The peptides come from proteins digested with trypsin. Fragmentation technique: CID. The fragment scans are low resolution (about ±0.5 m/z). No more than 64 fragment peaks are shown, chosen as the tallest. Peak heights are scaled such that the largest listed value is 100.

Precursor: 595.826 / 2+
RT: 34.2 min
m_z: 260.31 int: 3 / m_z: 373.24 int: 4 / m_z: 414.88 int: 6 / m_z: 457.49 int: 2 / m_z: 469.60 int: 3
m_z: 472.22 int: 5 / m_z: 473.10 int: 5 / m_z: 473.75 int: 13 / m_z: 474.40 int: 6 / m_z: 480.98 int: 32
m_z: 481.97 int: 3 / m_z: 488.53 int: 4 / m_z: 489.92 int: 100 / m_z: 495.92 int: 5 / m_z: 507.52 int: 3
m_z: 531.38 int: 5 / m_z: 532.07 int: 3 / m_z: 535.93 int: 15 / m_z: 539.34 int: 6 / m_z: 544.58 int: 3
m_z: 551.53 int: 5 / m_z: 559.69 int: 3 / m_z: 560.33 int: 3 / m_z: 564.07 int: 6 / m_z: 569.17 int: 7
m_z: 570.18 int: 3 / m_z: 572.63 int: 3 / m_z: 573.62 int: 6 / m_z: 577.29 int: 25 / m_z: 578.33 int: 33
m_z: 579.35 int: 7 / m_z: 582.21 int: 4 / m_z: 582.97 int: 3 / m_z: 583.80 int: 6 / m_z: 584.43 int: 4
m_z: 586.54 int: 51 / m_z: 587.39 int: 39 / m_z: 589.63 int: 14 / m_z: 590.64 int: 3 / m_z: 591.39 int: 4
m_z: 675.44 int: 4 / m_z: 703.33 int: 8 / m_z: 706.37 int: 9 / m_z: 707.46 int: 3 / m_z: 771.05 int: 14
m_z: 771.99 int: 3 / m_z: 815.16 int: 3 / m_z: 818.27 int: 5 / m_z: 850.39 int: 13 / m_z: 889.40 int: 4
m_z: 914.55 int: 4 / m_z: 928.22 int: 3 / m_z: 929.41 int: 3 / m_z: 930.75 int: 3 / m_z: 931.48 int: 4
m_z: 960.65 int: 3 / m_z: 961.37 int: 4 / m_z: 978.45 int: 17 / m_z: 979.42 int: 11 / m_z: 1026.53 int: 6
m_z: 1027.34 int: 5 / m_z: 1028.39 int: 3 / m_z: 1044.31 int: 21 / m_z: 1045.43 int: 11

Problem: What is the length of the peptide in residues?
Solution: The peptide is 10 residues long.

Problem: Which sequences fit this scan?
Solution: LVQM(ox)NTDLIK
Assignment confidence: 99%

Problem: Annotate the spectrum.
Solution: y2 260.31, y3 373.24, y7 850.39, y8 978.45, y8^2+ 489.92, b7 818.27, b8 931.48, y8-H2O^2+ 480.98, b9-H2O 1026.53, parent-H2O^2+ 586.54, y8 13C 979.42

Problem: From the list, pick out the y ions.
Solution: y2, y3, y7 and y8.

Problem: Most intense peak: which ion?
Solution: The peak at m/z 489.92 belongs to y8^2+, i.e. the last 8 residues (QMNTDLIK), charge 2+.

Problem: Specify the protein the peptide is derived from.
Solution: Methionine synthase (SAMN02745229_03604, A0A1M6DX32, Butyrivibrio fibrisolvens), residues 84 to 93.